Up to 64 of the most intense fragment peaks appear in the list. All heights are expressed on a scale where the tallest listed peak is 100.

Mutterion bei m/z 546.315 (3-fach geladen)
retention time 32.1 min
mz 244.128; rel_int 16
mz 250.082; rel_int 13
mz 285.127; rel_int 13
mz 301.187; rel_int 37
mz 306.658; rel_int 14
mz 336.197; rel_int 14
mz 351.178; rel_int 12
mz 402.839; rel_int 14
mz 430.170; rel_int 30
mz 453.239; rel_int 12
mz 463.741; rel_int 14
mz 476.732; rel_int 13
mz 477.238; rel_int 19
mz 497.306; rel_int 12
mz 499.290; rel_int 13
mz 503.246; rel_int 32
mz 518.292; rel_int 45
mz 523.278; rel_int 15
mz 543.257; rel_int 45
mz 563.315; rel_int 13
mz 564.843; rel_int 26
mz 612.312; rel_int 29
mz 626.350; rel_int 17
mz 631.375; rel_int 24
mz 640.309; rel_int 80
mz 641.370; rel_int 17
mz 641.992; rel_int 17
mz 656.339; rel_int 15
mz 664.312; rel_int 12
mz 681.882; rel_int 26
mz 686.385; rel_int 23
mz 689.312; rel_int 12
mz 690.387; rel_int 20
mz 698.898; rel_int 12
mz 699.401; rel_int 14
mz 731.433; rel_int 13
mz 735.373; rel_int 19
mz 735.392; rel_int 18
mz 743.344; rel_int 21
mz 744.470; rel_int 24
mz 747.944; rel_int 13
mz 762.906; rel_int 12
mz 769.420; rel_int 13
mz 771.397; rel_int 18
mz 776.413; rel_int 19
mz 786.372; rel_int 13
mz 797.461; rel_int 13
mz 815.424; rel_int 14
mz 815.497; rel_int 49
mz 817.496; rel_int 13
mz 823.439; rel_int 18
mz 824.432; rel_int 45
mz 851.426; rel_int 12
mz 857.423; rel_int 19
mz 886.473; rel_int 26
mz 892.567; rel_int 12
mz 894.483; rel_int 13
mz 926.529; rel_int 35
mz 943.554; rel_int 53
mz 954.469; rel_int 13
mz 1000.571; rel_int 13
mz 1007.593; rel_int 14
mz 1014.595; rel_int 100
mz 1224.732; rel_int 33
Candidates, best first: {"AAVNGPIAQALIGKDAK": 0.99}
Modified residues: none
Intensity explained: 29%
From protein: Enolase (eno, P0A6Q1)
Organism: Escherichia coli
Neutral mass: 1635.923 Da
Cleavage: one end was not made by the enzyme
Peak identities:
y5	518.292
y6	631.375
y7	744.470
y8	815.497
y9	943.554
y10	1014.595
y12	1224.732
y13++	641.370
y15++	747.944
y9-NH3	926.529
y10-NH3++	499.290

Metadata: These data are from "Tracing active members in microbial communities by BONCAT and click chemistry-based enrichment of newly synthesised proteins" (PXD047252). Organisms in this study: Saccharomyces cerevisiae and Escherichia coli str. K-12 substr. W3110. Recorded for this sample: extract: newly synthesised protein eluate (amino acid-blocked streptavidin beads). The proteins underwent trypsin digestion. Tandem mass spectra were obtained on Bruker Daltonics timsTOF series.